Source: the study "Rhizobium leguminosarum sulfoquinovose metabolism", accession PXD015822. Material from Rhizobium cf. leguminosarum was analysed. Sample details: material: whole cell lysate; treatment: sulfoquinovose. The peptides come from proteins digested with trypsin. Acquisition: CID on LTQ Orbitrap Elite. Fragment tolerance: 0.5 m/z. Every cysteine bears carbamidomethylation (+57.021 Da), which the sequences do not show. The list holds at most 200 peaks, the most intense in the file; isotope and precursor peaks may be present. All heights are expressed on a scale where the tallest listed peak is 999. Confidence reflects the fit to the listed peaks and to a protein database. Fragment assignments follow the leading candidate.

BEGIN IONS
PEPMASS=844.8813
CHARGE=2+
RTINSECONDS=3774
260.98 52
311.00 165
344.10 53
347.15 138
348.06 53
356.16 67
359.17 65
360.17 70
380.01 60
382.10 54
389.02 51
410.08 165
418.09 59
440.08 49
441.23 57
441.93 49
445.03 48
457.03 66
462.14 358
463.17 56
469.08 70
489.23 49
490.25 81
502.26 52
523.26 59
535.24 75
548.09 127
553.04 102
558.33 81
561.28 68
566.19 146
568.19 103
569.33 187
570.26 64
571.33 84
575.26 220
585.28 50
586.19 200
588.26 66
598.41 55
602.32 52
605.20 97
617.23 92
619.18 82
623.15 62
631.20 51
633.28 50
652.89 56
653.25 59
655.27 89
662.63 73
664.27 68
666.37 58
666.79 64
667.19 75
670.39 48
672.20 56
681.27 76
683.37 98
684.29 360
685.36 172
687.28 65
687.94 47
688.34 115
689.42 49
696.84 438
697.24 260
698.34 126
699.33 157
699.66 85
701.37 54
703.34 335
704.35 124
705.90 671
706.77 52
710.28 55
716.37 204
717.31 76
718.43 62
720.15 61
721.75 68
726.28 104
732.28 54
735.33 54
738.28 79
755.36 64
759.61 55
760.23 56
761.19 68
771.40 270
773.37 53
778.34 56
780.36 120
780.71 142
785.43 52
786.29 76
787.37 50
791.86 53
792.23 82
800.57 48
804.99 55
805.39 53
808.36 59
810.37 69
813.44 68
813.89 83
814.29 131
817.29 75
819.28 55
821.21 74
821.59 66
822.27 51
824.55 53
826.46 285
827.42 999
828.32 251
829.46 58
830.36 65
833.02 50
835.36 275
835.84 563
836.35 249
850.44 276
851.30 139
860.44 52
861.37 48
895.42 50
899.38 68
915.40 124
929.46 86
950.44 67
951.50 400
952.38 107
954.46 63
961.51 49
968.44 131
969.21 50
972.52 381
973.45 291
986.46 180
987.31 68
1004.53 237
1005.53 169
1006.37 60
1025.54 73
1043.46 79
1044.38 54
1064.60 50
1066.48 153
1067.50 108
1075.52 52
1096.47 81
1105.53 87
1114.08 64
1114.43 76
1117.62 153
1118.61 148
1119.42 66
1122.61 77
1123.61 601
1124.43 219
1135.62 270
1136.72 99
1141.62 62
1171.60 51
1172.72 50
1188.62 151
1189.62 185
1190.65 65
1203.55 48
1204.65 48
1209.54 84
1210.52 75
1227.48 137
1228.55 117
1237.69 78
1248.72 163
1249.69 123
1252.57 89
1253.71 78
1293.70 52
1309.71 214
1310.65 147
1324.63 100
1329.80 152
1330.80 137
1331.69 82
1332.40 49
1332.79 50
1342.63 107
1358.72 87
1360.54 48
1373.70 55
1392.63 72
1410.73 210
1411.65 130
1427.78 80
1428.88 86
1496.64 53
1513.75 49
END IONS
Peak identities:
* 705.90 = y13 2+
* 1123.61 = y10
* 835.84 = prec-H2O 2+
* 696.84 = y13-H2O 2+
* 951.50 = y8
* 462.14 = y4
* 703.34 = y6
* 850.44 = y7
* 771.40 = y14 2+
* 575.26 = y5
* 1124.43 = y10 isotope
* 1309.71 = y12
* 1410.73 = y13
* 986.46 = b9
* 1066.48 = y9
* 1310.65 = y12 isotope
* 566.19 = b5
* 851.30 = y7 isotope
* 347.15 = y3
* 1227.48 = b11
* 968.44 = b9-H2O
* 1411.65 = y13 isotope
* 548.09 = b5-H2O
* 704.35 = y6 isotope
* 1228.55 = b11 isotope
* 1067.50 = y9 isotope
* 952.38 = y8 isotope
* 1342.63 = b12
* 1324.63 = b12-H2O
* 605.20 = b6-H2O
* 1252.57 = y11
* 655.27 = y12 2+
* 1105.53 = y10-H2O
* 1209.54 = b11-H2O
* 1096.47 = b10-H2O
* 558.33 = y5-NH3
* 738.28 = b7
* 1253.71 = y11 isotope
* 1114.43 = b10
* 1392.63 = y13-H2O
* 987.31 = b9 isotope
* 623.15 = b6
* 463.17 = y4 isotope
* 1496.64 = b14-H2O
Putative peptide: FMTGEGDTFQIDTAR (0.99)
Modifications: none; Chemical formula: C72H109N19O26S; Calculated mass: 1687.7512 Da; Mass error: -1.9 ppm; Explained intensity: 35%; Bonds covered: 12 of 14; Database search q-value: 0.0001